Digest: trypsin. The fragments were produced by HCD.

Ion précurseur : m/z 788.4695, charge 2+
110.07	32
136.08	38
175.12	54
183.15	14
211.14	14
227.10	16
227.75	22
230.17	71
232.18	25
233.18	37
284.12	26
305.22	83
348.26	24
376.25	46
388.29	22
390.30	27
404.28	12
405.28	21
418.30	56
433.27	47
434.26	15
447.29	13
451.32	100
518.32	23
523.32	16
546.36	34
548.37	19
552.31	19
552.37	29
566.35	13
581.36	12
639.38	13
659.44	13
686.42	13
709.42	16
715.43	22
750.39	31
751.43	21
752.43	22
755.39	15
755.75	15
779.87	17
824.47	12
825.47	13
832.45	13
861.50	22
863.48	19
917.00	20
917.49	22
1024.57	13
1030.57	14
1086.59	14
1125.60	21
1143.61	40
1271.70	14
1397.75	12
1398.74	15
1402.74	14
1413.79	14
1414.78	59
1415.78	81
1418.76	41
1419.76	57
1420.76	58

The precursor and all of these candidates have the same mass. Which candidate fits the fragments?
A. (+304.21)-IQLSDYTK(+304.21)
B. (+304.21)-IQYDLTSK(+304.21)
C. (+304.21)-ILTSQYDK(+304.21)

Choice A, (+304.21)-IQLSDYTK(+304.21).

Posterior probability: 0.99
Interpreted peaks:
451.32	y1+
552.37	y2+
715.43	y3+
917.49	y5+
1030.57	y6+
418.30	b1+
546.36	b2+
659.44	b3+
861.50	b5+
1024.57	b6+
1125.60	b7+
390.30	a1+
136.08	imm(Y)
305.22	tag ion